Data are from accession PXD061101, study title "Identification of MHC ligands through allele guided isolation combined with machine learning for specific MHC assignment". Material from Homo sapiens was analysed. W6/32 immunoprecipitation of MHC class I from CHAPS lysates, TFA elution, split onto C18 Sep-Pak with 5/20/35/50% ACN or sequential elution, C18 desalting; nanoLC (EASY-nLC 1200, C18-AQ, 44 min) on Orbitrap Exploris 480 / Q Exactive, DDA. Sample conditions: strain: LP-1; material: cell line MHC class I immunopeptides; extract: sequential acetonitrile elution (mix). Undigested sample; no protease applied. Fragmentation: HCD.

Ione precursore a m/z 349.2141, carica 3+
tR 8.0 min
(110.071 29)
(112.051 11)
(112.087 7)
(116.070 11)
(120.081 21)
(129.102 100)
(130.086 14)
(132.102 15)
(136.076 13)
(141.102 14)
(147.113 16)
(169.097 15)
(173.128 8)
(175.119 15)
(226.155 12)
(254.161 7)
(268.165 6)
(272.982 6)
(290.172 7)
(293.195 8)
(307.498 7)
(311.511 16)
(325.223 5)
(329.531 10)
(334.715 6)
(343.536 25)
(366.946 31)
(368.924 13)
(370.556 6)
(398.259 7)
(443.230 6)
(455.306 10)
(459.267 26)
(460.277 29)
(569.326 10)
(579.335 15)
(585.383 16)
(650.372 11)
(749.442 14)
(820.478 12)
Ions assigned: imm(H) at 110.071, y9 2+ at 459.267, prec-NH3 3+ at 343.536, y1 at 132.102, y5 at 579.335, y7 at 749.442, y8 at 820.478, b2 at 226.155, y6 at 650.372, imm(R-NH3) at 112.087, y5 2+ at 290.172, PAV internal at 268.165
Putative peptide: KPAVAPRHGL
Probability: 99%
Modified residues: none; Formula: C47H80N16O11; Mass error: +1.2 ppm; Bonds covered: 6 of 9; From protein: Protein PRRC2A (PRRC2A, P48634); Species: Homo sapiens; Measured neutral mass: 1044.620 Da; Order not fixed by the main ion series: P6-G9